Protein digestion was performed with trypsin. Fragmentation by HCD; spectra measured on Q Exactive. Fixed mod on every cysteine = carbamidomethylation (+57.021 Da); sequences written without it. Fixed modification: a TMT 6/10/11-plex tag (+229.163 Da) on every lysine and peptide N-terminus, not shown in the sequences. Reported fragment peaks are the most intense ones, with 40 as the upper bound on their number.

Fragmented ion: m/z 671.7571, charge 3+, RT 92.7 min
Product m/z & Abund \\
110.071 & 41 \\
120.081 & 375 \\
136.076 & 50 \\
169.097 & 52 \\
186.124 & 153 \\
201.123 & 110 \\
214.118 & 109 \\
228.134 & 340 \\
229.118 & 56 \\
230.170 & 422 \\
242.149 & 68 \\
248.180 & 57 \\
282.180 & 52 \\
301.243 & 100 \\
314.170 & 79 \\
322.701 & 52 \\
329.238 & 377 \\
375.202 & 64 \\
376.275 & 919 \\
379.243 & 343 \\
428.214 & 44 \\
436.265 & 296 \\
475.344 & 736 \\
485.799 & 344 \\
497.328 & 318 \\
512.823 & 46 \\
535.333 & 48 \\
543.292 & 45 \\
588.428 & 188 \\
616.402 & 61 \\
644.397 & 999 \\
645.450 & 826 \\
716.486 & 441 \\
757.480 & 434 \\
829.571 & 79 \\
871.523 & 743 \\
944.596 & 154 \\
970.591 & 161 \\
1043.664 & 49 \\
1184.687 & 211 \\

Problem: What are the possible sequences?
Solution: VPAFLNVVDIAGLVK (high, 99%)

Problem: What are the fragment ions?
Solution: 120.081 (imm(F)), 169.097 (int(PA)), 186.124 (int(NV-CO)), 201.123 (int(DI-CO)), 214.118 (int(NV)), 228.134 (int(LN)), 229.118 (int(DI)), 230.170 (whole tag), 242.149 (int(IAG)), 301.243 (a1), 314.170 (int(VVD)), 329.238 (b1), 375.202 (int(FLN)), 376.275 (y1), 428.214 (int(NVVD)), 475.344 (y2), 497.328 (b3), 543.292 (int(PAFLN)), 588.428 (y3), 616.402 (a4), 644.397 (b4), 645.450 (y4), 716.486 (y5), 757.480 (b5), 829.571 (y6), 871.523 (b6), 944.596 (y7), 970.591 (b7), 1043.664 (y8), 1184.687 (b9)

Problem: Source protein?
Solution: Obg-like ATPase 1 (LOC100712451, I3IYA5), residues 83 to 97.

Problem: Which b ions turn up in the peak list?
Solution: b1, b3, b4, b5, b6, b7 and b9.